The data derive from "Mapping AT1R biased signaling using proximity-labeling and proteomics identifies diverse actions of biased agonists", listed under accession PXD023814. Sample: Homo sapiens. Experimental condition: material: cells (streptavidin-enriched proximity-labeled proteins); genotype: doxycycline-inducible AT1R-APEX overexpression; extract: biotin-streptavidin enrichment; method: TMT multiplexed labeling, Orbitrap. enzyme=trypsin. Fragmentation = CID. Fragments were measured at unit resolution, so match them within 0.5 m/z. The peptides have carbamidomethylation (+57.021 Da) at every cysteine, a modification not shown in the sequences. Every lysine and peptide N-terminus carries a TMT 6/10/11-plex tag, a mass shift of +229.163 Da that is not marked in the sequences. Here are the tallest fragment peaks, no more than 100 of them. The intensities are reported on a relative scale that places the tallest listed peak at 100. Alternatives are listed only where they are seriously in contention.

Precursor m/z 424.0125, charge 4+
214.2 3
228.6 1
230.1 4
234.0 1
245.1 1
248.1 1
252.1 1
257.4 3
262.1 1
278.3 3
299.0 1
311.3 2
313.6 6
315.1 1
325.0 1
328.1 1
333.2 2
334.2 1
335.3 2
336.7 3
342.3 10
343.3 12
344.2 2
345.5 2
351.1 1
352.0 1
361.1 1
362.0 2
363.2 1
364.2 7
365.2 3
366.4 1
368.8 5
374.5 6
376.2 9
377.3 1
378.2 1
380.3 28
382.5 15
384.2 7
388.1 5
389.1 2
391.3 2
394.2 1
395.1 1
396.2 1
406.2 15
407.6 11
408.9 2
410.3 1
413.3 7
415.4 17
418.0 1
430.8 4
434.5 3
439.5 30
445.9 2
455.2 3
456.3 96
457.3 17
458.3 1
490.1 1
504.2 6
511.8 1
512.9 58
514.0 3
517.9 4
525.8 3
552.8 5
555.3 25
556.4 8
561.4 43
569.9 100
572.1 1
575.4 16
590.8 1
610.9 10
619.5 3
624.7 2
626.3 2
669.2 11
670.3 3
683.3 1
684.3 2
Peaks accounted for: 376.2 (y1) | 626.3 (y3) | 382.5 (y4^2) | 439.5 (y5^2) | 512.9 (y6^2) | 342.3 (y6^3) | 569.9 (y7^2) | 380.3 (y7^3) | 343.3 (b1) | 456.3 (b2) | 555.3 (b3) | 669.2 (b4) | 377.3 (y1 iso1) | 457.3 (b2 iso1) | 556.4 (b3 iso1) | 670.3 (b4 iso1)
Plausible peptides:
1. LLVNFNHIHK (secure, 99%)
Mods: only the fixed ones
Calculated monoisotopic mass: 1692.0241 Da
Backbone bonds with an ion: 8 of 9
Precursor neutral mass: 1692.021 Da
Specificity: one end was not made by the enzyme